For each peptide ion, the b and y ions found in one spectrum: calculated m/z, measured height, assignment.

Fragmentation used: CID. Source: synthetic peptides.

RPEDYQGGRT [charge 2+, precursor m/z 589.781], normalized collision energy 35
• mz:681.3315 | int:10000 | id:y6
• mz:498.2307 | int:8428 | id:b4
• mz:530.2520 | int:6631 | id:b9²⁺
• mz:518.2681 | int:3596 | id:y5
• mz:511.7305 | int:2810 | id:y9²⁺
• mz:796.3584 | int:2247 | id:y7
• mz:1022.4537 | int:2135 | id:y9
• mz:789.3526 | int:1349 | id:b6
• mz:661.2940 | int:1124 | id:b5
• mz:925.4010 | int:1124 | id:y8
• mz:254.1611 | int:1011 | id:b2
• mz:383.2037 | int:1011 | id:b3
• mz:846.3741 | int:787 | id:b7
• mz:903.3955 | int:674 | id:b8
• mz:390.2096 | int:450 | id:y4
• mz:341.1694 | int:225 | id:y6²⁺
• mz:398.6828 | int:225 | id:y7²⁺
• mz:331.1506 | int:112 | id:b5²⁺

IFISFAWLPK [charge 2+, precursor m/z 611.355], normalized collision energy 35
• mz:961.5505 | int:10000 | id:y8
• mz:848.4665 | int:7002 | id:y7
• mz:261.1598 | int:3799 | id:b2
• mz:761.4344 | int:2300 | id:y6
• mz:978.5447 | int:2200 | id:b8
• mz:543.3289 | int:2100 | id:y4
• mz:357.2496 | int:2000 | id:y3
• mz:244.1656 | int:1801 | id:y2
• mz:865.4607 | int:1700 | id:b7
• mz:374.2438 | int:1200 | id:b3
• mz:461.2758 | int:800 | id:b4
• mz:679.3813 | int:800 | id:b6
• mz:481.2789 | int:700 | id:y8²⁺
• mz:554.8131 | int:400 | id:y9²⁺
• mz:1108.6190 | int:400 | id:y9
• mz:1075.5975 | int:200 | id:b9

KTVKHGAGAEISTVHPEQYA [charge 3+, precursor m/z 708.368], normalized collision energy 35
• mz:935.9921 | int:10000 | id:b18²⁺
• mz:425.7483 | int:5610 | id:b9²⁺
• mz:758.9152 | int:3876 | id:b15²⁺
• mz:690.3857 | int:2960 | id:b14²⁺
• mz:546.8116 | int:2347 | id:b11²⁺
• mz:998.0002 | int:2245 | id:y19²⁺
• mz:672.8251 | int:2143 | id:y12²⁺
• mz:871.9628 | int:2143 | id:b17²⁺
• mz:1031.4792 | int:1938 | id:y9
• mz:490.2696 | int:1735 | id:b10²⁺
• mz:590.3276 | int:1633 | id:b12²⁺
• mz:607.2722 | int:1531 | id:y5
• mz:1017.5238 | int:1531 | id:b19²⁺
• mz:637.3066 | int:1020 | id:y11²⁺
• mz:744.3311 | int:919 | id:y6
• mz:944.4472 | int:919 | id:y8
• mz:640.8515 | int:714 | id:b13²⁺
• mz:947.4763 | int:714 | id:y18²⁺
• mz:253.1183 | int:510 | id:y2
• mz:833.8947 | int:510 | id:y16²⁺
• mz:843.3995 | int:510 | id:y7
• mz:1144.5634 | int:510 | id:y10
• mz:457.3133 | int:306 | id:b4
• mz:594.3722 | int:306 | id:b5
• mz:651.3937 | int:306 | id:b6
• mz:979.5320 | int:306 | id:b10
• mz:381.1768 | int:204 | id:y3
• mz:572.7853 | int:204 | id:y10²⁺
• mz:765.3652 | int:204 | id:y15²⁺
• mz:779.4523 | int:204 | id:b8
• mz:850.4894 | int:204 | id:b9
• mz:422.2034 | int:102 | id:y7²⁺
• mz:722.4308 | int:102 | id:b7
• mz:807.4415 | int:102 | id:b16²⁺